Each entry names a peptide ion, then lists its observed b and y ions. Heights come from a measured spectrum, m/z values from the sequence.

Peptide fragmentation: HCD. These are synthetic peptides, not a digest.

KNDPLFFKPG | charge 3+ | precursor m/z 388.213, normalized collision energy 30
- <173.092, 999> (y2)
- <358.172, 950> (b3)
- <455.225, 804> (b4)
- <301.187, 487> (y3)
- <568.309, 414> (b5)
- <595.324, 341> (y5)
- <448.255, 317> (y4)
- <243.145, 171> (b2)
- <298.166, 122> (y5++)

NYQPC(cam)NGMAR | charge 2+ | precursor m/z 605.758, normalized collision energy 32
- <805.344, 999> (y7)
- <406.172, 150> (b3)
- <933.403, 130> (y8)
- <278.114, 100> (b2)
- <403.176, 70> (y7++)
- <175.119, 50> (y1)
- <548.261, 40> (y5)
- <708.292, 40> (y6)
- <246.156, 30> (y2)
- <434.218, 30> (y4)

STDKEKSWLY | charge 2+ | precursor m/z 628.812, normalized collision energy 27
- <538.275, 999> (b9++)
- <295.165, 500> (y2)
- <182.081, 430> (y1)
- <962.458, 420> (b8)
- <189.087, 380> (b2)
- <1068.536, 280> (y8)
- <1075.542, 270> (b9)
- <534.772, 220> (y8++)
- <481.733, 200> (b8++)
- <689.346, 200> (b6)
- <825.414, 190> (y6)
- <561.251, 180> (b5)
- <776.378, 160> (b7)
- <585.295, 150> (y9++)
- <953.509, 120> (y7)
- <696.372, 110> (y5)
- <432.209, 90> (b4)
- <477.258, 90> (y7++)
- <304.114, 70> (b3)
- <481.245, 50> (y3)
- <568.277, 30> (y4)
- <388.693, 20> (b7++)

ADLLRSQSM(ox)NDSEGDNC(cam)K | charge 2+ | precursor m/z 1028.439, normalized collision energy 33
- <809.309, 999> (y7)
- <421.186, 943> (y3)
- <593.235, 721> (y5)
- <935.407, 666> (y16++)
- <307.143, 611> (y2)
- <569.341, 389> (b5)
- <784.431, 389> (b7)
- <1247.568, 389> (b11)
- <300.155, 222> (b3)
- <722.277, 222> (y6)
- <147.113, 111> (y1)
- <871.463, 111> (b8)
- <924.336, 111> (y8)
- <1018.499, 111> (b9)
- <1038.379, 111> (y9)
- <1463.643, 111> (b13)

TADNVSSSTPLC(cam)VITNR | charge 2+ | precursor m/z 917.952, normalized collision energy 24
- <972.530, 999> (y8)
- <1334.673, 839> (y12)
- <501.230, 470> (b5)
- <1073.577, 370> (y9)
- <1247.641, 310> (y11)
- <390.210, 270> (y3)
- <1160.609, 240> (y10)
- <503.294, 220> (y4)
- <863.374, 150> (b9)
- <762.393, 140> (y6)
- <402.162, 120> (b4)
- <588.262, 120> (b6)
- <602.362, 90> (y5)
- <675.294, 90> (b7)
- <1332.610, 80> (b13)
- <289.162, 70> (y2)
- <831.909, 70> (y15++)
- <1445.694, 60> (b14)
- <1433.742, 30> (y13)
- <175.119, 20> (y1)
- <288.119, 20> (b3)
- <774.396, 20> (y14++)
- <1233.542, 20> (b12)

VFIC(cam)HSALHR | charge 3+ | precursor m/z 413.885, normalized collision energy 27
- <570.790, 999> (y9++)
- <497.256, 759> (y8++)
- <440.714, 729> (y7++)
- <583.331, 470> (y5)
- <720.390, 440> (y6)
- <360.699, 380> (y6++)
- <880.421, 230> (y7)
- <175.119, 190> (y1)
- <247.144, 150> (b2)
- <496.299, 140> (y4)
- <312.178, 90> (y2)
- <425.262, 80> (y3)
- <657.318, 40> (b5)
- <292.169, 10> (y5++)

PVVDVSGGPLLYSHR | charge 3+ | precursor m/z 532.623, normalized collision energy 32
- <562.273, 999> (y4)
- <675.357, 649> (y5)
- <711.367, 440> (b8)
- <197.128, 360> (b2)
- <399.210, 360> (y3)
- <700.370, 250> (y13++)
- <543.788, 220> (y10++)
- <1086.569, 220> (y10)
- <885.494, 200> (y7)
- <788.441, 190> (y6)
- <443.251, 180> (y7++)
- <999.537, 180> (y9)
- <411.224, 160> (b4)
- <175.119, 140> (y1)
- <593.322, 140> (y11++)
- <650.836, 140> (y12++)
- <921.504, 140> (b10)
- <500.272, 110> (y9++)
- <942.516, 90> (y8)
- <281.640, 80> (y4++)
- <312.178, 80> (y2)
- <471.761, 80> (y8++)
- <296.197, 70> (b3)
- <510.292, 70> (b5)
- <338.182, 60> (y5++)
- <597.324, 40> (b6)
- <749.904, 40> (y14++)
- <1185.637, 30> (y11)
- <1300.664, 30> (y12)
- <808.420, 20> (b9)
- <654.346, 10> (b7)
- <1034.588, 10> (b11)

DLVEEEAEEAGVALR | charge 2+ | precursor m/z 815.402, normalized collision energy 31
- <229.118, 999> (b2)
- <1302.617, 819> (y12)
- <915.489, 639> (y9)
- <1173.575, 639> (y11)
- <1044.532, 549> (y10)
- <844.452, 500> (y8)
- <715.410, 380> (y7)
- <586.367, 360> (y6)
- <515.330, 350> (y5)
- <359.240, 300> (y3)
- <175.119, 240> (y1)
- <328.187, 230> (b3)
- <1401.686, 150> (y13)
- <457.229, 100> (b4)
- <288.203, 90> (y2)
- <458.309, 70> (y4)
- <586.272, 40> (b5)
- <786.352, 40> (b7)